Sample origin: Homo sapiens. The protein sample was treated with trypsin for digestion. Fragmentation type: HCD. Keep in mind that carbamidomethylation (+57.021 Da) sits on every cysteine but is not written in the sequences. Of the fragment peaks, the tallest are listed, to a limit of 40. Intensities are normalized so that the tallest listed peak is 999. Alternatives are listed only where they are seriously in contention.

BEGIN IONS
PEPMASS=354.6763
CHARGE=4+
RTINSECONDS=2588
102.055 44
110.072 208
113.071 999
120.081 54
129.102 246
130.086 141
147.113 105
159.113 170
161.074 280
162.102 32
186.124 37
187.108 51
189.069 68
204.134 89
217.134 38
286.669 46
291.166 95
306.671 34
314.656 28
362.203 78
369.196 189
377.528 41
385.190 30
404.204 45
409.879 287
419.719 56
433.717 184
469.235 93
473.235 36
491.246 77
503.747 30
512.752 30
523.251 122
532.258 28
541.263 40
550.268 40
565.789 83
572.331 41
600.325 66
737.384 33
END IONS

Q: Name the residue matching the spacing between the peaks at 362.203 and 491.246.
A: They sit 129.043 apart, and that matches glutamate (E) (residue mass 129.043).

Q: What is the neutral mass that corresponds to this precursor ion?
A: 1414.676 Da, the result of (m/z minus 1.00728) times 4.

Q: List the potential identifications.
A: GMPFRQAHEASGK (0.99)

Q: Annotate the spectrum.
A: 147.113 (y1+), 204.134 (y2+), 291.166 (y3+), 362.203 (y4+), 491.246 (y5+), 314.656 (y6++), 565.789 (y10++), 377.528 (y10+++), 409.879 (y11+++), 189.069 (b2+), 129.102 (y1-H2O+), 130.086 (y1-NH3+), 186.124 (y2-H2O+), 187.108 (y2-NH3+), 473.235 (y5-H2O+), 161.074 (a2+), 600.325 (int(PFRQA)), 737.384 (int(PFRQAH)), 102.055 (E immonium), 110.072 (H immonium), 120.081 (F immonium)

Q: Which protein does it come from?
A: Argininosuccinate lyase (ASL, P04424), residues 381 to 393.

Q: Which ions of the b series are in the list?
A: b2.

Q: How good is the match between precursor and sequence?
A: Calculated m/z 354.6767 implies an error of -1.0 ppm.

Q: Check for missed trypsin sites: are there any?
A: The sequence shows 1: after R5.